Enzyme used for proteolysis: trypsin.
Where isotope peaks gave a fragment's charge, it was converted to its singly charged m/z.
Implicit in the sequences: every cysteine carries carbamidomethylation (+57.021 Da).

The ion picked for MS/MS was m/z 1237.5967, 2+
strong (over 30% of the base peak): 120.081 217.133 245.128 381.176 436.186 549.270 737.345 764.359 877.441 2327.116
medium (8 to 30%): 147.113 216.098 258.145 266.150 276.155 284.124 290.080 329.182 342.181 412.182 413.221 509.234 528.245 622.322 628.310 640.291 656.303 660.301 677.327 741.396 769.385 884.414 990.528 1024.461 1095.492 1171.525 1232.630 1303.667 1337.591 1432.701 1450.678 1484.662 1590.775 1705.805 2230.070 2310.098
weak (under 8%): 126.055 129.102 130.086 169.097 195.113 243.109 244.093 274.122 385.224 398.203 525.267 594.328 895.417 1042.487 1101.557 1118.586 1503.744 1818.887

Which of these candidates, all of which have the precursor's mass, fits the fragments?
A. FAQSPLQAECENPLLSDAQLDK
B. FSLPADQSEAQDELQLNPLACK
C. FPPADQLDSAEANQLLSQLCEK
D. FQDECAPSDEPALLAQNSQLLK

C
b and y ions matched: 2 for A, 2 for B, 28 for C and 2 for D.

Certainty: very high
Peak identities: 217.13 is a_2 | 764.36 is y_6 | 120.08 is immonium F | 381.18 is internal PPAD | 436.19 is y_3 | 245.13 is b_2 | 2327.12 is y_21 | 549.27 is y_4 | 877.44 is y_7 | 266.15 is internal PPA | 509.23 is internal PPADQ | 990.53 is y_8 | 284.12 is internal PAD | 1303.67 is y_11 | 677.33 is y_5 | 622.32 is internal PPADQL | 1590.78 is y_14 | 1232.63 is y_10 | 640.29 is internal PADQLD | 660.30 is y_5-NH3 | 1432.70 is y_12 | 528.25 is b_5 | 258.15 is y_2-H2O | 1705.81 is y_15 | 276.16 is y_2 | 1484.66 is b_14 | 413.22 is b_4 | 656.30 is b_6 | 412.18 is internal PADQ | 216.10 is internal SQ | 290.08 is internal CE | 2230.07 is y_20 | 329.18 is internal LSQ | 769.39 is b_7 | 342.18 is b_3 | 147.11 is y_1 | 741.40 is a_7 | 884.41 is b_8 | 1171.53 is b_11 | 628.31 is a_6 | 385.22 is a_4 | 1118.59 is y_9 | 129.10 is y_1-H2O | 1503.74 is y_13 | 525.27 is internal PADQL | 1101.56 is y_9-NH3 | 1818.89 is y_16 | 195.11 is internal PP | 274.12 is internal LC | 1042.49 is b_10 | 169.10 is internal PA | 243.11 is internal NQ | 244.09 is internal DQ | 130.09 is y_1-NH3